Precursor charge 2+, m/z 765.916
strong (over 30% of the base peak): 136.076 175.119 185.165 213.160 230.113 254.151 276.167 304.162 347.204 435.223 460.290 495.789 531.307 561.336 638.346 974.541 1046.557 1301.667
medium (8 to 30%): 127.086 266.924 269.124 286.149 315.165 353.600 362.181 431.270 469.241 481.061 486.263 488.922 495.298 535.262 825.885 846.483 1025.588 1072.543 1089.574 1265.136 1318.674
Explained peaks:
175.119 y1
276.167 y2
347.204 y3
460.290 y4
561.336 y5
846.483 y7
974.541 y8
1089.574 y9
1318.674 y11
213.160 b2
1072.543 y9-NH3
185.165 a2
230.113 internal TQ
Ranking:
1) LVTQDQNK[+43.0058]TLATR - probable
Modifications: carbamylation on K8
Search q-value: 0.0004
Source protein: Uncharacterized protein (PTSG_03169, F2U4F3)
Residues: 371-383
Species: Salpingoeca rosetta

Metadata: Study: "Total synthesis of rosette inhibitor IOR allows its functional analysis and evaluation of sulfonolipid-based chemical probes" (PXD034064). Protease for the digest: trypsin.